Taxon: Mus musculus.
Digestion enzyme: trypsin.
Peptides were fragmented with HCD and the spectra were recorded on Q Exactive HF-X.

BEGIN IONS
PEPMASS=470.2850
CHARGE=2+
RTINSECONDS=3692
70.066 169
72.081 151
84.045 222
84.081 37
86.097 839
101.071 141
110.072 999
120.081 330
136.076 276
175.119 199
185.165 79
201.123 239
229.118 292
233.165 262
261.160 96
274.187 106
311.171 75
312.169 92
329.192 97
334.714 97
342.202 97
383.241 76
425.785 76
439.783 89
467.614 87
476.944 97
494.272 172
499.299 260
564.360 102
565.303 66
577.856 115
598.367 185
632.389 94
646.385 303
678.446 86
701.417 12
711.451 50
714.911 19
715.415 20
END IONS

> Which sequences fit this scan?
DLLVAVPGR
ID confidence: 0.99

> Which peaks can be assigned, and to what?
imm(P)	70.066
imm(V)	72.081
imm(L/I)	86.097
y1	175.119
a2	201.123
b2	229.118
y3-NH3	312.169
y3	329.192
b3	342.202
y5	499.299
y6	598.367
y7	711.451

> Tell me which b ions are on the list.
b2 and b3.

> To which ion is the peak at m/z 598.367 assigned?
What appears at m/z 598.367 is y6, namely the last 6 residues (VAVPGR), charge 1+.

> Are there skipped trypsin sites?
Count: 0.